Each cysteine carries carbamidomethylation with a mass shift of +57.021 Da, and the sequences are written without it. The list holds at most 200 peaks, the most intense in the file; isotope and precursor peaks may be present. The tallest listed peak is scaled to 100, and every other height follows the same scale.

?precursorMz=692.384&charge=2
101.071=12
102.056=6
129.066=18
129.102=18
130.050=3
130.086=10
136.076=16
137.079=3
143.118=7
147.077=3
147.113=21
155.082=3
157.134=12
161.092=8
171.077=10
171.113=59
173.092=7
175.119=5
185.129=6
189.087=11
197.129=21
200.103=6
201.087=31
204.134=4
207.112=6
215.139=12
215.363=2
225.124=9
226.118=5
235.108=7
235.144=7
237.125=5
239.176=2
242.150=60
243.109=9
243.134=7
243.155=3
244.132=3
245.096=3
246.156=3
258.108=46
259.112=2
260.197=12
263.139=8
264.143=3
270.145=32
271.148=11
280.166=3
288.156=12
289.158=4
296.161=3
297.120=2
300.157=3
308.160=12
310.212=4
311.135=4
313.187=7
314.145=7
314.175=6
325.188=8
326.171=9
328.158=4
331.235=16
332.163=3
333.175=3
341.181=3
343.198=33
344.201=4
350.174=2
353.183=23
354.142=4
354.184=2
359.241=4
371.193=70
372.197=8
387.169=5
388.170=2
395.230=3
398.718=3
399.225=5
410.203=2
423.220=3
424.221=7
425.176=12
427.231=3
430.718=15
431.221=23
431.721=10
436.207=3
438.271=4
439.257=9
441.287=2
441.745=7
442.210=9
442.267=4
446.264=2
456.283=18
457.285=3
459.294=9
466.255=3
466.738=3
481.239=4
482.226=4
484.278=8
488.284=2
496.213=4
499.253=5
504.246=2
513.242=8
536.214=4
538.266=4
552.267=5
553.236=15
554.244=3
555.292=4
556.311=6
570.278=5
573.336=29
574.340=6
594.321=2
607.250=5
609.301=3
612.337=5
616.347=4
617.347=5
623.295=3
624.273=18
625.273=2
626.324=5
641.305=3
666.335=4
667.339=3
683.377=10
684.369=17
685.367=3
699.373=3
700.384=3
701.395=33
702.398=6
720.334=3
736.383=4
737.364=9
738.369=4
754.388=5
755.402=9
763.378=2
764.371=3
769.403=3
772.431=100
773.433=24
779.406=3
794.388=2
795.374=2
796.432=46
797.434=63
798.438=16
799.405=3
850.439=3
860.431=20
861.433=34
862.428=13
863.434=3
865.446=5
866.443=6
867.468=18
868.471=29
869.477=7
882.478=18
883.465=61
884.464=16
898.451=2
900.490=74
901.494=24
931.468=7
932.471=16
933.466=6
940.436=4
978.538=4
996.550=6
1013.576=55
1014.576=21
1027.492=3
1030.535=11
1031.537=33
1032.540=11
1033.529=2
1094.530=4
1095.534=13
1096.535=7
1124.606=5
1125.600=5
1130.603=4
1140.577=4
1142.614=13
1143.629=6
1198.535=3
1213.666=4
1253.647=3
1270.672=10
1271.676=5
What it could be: {"LGAEIQAQNQALK": 0.99}
Bonds covered: 12 of 12
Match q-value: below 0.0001
Protein match: Uncharacterized protein (HCBAA847_2127, A0AAI8QI24)
Assignments: 101.071 imm Q, 102.056 imm E, 129.066 int. GA, 129.102 y1-H2O, 130.086 y1-NH3, 143.118 a2, 147.113 y1, 157.134 int. AL-CO, 171.113 b2, 173.092 int. AE-CO, 185.129 int. AL, 200.103 int. QA, 201.087 int. AE, 215.139 int. EI-CO, 225.124 int. EI-H2O, 242.150 b3, 243.109 int. QN, 243.134 int. EI, 243.155 b3 iso1, 258.108 int. GAE, 259.112 int. GAE iso1, 260.197 y2, 313.187 int. IQA, 314.145 int. AQN, 331.235 y3, 343.198 a4, 344.201 a4 iso1, 353.183 b4-H2O, 354.184 b4-H2O iso1, 371.193 b4, 372.197 b4 iso1, 427.231 int. NQAL, 442.267 y4-NH3, 456.283 a5, 457.285 a5 iso1, 459.294 y4, 484.278 b5, 556.311 y5-NH3, 573.336 y5, 574.340 y5 iso1, 594.321 b6-H2O, 612.337 b6, 683.377 b7, 684.369 y6-NH3, 685.367 y6-NH3 iso1, 701.395 y6, 702.398 y6 iso1, 755.402 y7-NH3, 772.431 y7, 773.433 y7 iso1, 883.465 y8-NH3, 884.464 y8-NH3 iso1, 900.490 y8, 901.494 y8 iso1, 996.550 y9-NH3, 1013.576 y9, 1014.576 y9 iso1, 1124.606 y10-H2O, 1125.600 y10-H2O iso1, 1142.614 y10, 1253.647 y12-NH3, 1270.672 y12, 1271.676 y12 iso1
Probably mixed in: TSVYAPM[Oxidation]QEIAR, 2+, precursor 691.34. Ions: 175.119 y1, 189.087 b2, 246.156 y2, 288.156 b3, 359.241 y3, 488.284 y4, 763.378 y6, 860.431 y7, 931.468 y8, 1094.530 y9

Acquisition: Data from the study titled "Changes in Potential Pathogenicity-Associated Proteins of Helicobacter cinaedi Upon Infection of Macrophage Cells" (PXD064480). The biological source of the sample is Helicobacter cinaedi CCUG 18818 = ATCC BAA-847. Proteome of Helicobacter cinaedi strain BAA-847 was profiled under standard culture conditions and after 24 h infection of M1-type macrophages derived from donor blood, to find proteins linked to pathogenicity and foam cell formation. Proteins were digested with trypsin. Mass spectrometer: Q Exactive HF.